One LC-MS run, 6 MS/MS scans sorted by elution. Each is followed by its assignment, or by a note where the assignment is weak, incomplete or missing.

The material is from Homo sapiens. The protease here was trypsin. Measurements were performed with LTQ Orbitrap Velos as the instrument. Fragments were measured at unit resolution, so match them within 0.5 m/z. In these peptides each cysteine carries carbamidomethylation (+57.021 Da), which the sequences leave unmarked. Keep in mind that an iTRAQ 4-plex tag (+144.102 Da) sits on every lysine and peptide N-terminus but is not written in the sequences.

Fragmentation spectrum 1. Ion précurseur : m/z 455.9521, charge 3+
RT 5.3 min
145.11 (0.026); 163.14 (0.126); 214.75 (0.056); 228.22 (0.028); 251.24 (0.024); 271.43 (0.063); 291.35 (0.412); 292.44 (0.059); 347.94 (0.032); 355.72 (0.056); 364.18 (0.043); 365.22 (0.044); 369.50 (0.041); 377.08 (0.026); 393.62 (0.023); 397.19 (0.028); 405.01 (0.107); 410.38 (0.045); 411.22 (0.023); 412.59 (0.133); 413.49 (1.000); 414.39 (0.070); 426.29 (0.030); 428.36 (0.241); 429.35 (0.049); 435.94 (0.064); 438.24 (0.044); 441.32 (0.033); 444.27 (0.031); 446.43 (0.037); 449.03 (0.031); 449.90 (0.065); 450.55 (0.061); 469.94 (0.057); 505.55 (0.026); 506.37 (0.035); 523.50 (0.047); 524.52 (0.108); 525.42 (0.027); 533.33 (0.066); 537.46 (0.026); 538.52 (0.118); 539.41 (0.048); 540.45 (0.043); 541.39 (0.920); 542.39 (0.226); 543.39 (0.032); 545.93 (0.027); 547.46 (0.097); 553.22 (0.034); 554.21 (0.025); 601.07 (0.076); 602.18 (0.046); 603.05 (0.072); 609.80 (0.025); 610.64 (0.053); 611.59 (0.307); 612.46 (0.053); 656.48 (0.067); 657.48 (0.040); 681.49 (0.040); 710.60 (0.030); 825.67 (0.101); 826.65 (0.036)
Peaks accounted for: 291.35 -> y1 +K | 428.36 -> y2 +H | 541.39 -> y3 +L | 656.48 -> y4 +D | 710.60 -> b3 +RKH | 825.67 -> b4 +D | 413.49 -> b4^2 | 538.52 -> b6^2 +LH | 410.38 -> y2-18 | 524.52 -> y6-18^2 or y3-17 | 429.35 -> y2 13C | 542.39 -> y3 13C | 826.65 -> b4 13C
Sequence: RKHDLHK, 99%
Theoretical neutral mass: 1364.8366 Da

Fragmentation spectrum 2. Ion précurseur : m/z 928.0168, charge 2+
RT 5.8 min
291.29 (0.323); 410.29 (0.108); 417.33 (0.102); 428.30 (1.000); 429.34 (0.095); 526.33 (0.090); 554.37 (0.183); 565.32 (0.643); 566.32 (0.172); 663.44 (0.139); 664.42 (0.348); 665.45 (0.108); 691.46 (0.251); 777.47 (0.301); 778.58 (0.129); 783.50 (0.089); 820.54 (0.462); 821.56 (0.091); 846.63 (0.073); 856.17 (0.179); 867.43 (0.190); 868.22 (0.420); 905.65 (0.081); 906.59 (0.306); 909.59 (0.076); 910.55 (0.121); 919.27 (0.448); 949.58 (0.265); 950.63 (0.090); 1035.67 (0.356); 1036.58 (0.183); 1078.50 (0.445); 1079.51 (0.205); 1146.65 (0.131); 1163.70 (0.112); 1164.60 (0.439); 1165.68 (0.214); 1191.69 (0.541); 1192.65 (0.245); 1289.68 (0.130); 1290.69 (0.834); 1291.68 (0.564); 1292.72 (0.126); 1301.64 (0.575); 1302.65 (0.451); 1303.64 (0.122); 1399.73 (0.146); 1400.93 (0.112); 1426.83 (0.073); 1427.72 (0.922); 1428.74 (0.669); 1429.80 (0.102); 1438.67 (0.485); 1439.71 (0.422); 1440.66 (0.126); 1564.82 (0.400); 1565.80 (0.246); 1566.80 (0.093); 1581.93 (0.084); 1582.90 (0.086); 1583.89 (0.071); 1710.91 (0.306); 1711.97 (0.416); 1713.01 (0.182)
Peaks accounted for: 291.29 -> y1 +K | 428.30 -> y2 +H | 565.32 -> y3 +H | 664.42 -> y4 +V | 777.47 -> y5 +I | 906.59 -> y6 +E | 1035.67 -> y7 +E | 1164.60 -> y8 +E | 1301.64 -> y9 +H | 1438.67 -> y10 +H | 417.33 -> b1 +K | 554.37 -> b2 +H | 691.46 -> b3 +H | 820.54 -> b4 +E | 949.58 -> b5 +E | 1078.50 -> b6 +E | 1191.69 -> b7 +I | 1290.69 -> b8 +V | 1427.72 -> b9 +H | 1564.82 -> b10 +H | 410.29 -> y2-18 | 1146.65 -> y8-18 | 526.33 -> a2 | 663.44 -> a3 | 1399.73 -> a9 | 919.27 -> p-18^2 | 429.34 -> y2 13C | 566.32 -> y3 13C | 665.45 -> y4 13C | 778.58 -> y5 13C | 821.56 -> b4 13C | 950.63 -> b5 13C | 1036.58 -> y7 13C | 1079.51 -> b6 13C | 1165.68 -> y8 13C | 1192.65 -> b7 13C | 1291.68 -> b8 13C | 1302.65 -> y9 13C | 1428.74 -> b9 13C | 1439.71 -> y10 13C | 1565.80 -> b10 13C
Sequence: KHHEEEIVHHK, 99%
Theoretical neutral mass: 1854.0226 Da

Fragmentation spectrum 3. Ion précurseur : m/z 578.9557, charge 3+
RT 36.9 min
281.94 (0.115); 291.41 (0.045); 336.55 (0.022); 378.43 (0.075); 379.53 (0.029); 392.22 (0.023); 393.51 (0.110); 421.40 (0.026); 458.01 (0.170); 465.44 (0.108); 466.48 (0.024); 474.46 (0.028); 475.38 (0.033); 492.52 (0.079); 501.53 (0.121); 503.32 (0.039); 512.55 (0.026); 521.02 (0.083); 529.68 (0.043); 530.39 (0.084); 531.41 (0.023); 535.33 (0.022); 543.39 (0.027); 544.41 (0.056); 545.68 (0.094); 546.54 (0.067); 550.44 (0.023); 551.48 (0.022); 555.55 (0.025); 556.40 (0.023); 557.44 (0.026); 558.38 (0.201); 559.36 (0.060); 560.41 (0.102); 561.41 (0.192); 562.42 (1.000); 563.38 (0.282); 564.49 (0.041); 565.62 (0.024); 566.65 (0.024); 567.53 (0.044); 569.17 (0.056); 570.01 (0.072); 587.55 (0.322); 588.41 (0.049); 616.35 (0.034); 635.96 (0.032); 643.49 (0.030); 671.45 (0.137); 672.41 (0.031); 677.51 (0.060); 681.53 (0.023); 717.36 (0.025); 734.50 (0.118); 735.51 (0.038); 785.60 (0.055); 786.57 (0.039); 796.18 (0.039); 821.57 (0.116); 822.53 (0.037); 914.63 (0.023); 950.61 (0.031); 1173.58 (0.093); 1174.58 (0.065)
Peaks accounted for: 291.41 -> y1 +K | 378.43 -> y2 +S | 465.44 -> y3 +S | 562.42 -> y4 +P | 281.94 -> y4^2 | 677.51 -> y5 +D | 734.50 -> y6 +G | 821.57 -> y7 +S | 950.61 -> y8 +E | 421.40 -> b2 +EF | 558.38 -> b3 +H | 671.45 -> b4 +L | 785.60 -> b5 +N | 393.51 -> b5^2 | 914.63 -> b6 +E | 458.01 -> b6^2 | 501.53 -> b7^2 +S | 1173.58 -> b9 +GD | 587.55 -> b9^2 | 635.96 -> b10^2 +P | 544.41 -> y4-18 | 521.02 -> b8-18^2 | 643.49 -> a4 | 466.48 -> y3 13C | 559.36 -> b3 13C | 563.38 -> y4 13C | 672.41 -> b4 13C | 735.51 -> y6 13C | 822.53 -> y7 13C | 1174.58 -> b9 13C
Sequence: EFHLNESGDPSSK, 99%
Theoretical neutral mass: 1733.8464 Da

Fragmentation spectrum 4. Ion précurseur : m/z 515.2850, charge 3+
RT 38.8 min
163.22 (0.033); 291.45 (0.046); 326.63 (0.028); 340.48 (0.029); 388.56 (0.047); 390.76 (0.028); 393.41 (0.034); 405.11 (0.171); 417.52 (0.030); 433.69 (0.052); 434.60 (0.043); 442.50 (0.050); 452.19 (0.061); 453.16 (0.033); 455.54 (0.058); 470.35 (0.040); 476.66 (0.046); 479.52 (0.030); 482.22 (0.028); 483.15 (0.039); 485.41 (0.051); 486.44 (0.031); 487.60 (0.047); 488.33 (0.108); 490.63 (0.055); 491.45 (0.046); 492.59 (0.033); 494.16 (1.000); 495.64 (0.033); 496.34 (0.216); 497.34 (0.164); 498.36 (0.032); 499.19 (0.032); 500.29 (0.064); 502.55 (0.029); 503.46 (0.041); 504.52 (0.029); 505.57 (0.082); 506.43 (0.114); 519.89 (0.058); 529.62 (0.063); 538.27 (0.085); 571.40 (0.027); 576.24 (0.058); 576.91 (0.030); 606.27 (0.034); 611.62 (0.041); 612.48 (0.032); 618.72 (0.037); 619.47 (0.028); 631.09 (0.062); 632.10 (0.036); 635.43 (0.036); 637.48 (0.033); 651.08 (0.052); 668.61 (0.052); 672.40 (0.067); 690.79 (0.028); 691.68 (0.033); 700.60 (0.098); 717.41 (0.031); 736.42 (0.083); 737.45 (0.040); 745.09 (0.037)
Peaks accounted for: 635.43 -> y5 | 736.42 -> y6 +T | 405.11 -> b4^2 | 488.33 -> a2 or y4-18 | 506.43 -> y4 or y8-17^2 | 737.45 -> y6 13C
Sequence: VKYETELAM(ox)R, 98%
Theoretical neutral mass: 1542.8319 Da

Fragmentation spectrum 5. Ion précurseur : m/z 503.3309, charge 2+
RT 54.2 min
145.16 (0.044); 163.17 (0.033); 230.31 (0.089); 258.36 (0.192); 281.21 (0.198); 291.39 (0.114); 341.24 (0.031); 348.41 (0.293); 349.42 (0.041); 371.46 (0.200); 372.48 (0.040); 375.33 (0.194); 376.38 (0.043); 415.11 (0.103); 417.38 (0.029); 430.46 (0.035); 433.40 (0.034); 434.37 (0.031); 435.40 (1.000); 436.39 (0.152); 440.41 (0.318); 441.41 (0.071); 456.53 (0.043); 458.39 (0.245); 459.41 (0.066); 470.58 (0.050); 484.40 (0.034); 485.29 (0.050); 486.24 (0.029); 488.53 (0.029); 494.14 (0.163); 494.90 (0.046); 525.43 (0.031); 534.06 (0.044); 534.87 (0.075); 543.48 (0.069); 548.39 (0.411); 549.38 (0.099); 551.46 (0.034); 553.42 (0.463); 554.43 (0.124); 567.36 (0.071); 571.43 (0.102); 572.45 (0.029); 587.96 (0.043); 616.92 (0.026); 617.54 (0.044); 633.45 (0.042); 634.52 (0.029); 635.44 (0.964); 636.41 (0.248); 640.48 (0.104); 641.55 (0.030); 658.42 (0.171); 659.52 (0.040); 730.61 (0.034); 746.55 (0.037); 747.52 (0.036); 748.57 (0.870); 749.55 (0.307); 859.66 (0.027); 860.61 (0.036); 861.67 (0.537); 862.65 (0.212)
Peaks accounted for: 291.39 -> y1 +K | 348.41 -> y2 +G | 435.40 -> y3 +S | 548.39 -> y4 +I | 635.44 -> y5 +S | 748.57 -> y6 +L | 258.36 -> b1 +L | 371.46 -> b2 +L | 458.39 -> b3 +S | 571.43 -> b4 +I | 658.42 -> b5 +S | 417.38 -> y3-18 | 617.54 -> y5-18 | 730.61 -> y6-18 | 440.41 -> b3-18 | 553.42 -> b4-18 | 640.48 -> b5-18 | 230.31 -> a1 | 430.46 -> a3 | 372.48 -> b2 13C | 436.39 -> y3 13C | 441.41 -> b3-18 13C | 459.41 -> b3 13C | 549.38 -> y4 13C | 554.43 -> b4-18 13C | 572.45 -> b4 13C | 636.41 -> y5 13C | 641.55 -> b5-18 13C | 659.52 -> b5 13C | 749.55 -> y6 13C
Sequence: LLSISGK, 65%; alternatively LLSLSGK, 35%

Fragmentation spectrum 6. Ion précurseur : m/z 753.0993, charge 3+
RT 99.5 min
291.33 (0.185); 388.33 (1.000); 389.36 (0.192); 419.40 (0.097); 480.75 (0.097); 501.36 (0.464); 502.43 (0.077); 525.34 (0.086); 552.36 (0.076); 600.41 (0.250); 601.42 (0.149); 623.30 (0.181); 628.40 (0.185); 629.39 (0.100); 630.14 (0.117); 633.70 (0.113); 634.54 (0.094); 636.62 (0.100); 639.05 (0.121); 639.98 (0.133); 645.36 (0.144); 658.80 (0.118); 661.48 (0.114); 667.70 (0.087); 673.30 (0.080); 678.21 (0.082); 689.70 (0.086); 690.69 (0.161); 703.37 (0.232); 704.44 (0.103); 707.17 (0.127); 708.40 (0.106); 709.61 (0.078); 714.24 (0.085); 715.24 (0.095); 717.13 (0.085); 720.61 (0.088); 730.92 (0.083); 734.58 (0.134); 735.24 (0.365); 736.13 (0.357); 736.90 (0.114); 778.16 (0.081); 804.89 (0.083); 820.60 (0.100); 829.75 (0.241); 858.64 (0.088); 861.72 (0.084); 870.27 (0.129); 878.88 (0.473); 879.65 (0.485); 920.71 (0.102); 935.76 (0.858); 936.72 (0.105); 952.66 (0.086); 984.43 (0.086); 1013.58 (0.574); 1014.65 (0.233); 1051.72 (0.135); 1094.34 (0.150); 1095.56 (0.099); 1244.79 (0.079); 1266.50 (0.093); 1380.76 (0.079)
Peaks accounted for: 291.33 -> y1 +K | 388.33 -> y2 +P | 501.36 -> y3 +I | 600.41 -> y4 +V | 1244.79 -> y10 | 778.16 -> y13^2 +PNV | 703.37 -> b5 | 1013.58 -> b8 +PNV | 690.69 -> b12^2 | 829.75 -> b14^2 +DY | 878.88 -> b15^2 +V | 935.76 -> b16^2 +I | 720.61 -> y12-18^2 | 820.60 -> b14-18^2 | 389.36 -> y2 13C | 502.43 -> y3 13C | 704.44 -> b5 13C | 1014.65 -> b8 13C
Sequence: IGPYQPNVPVGIDYVIPK, 90%
Theoretical neutral mass: 2256.2762 Da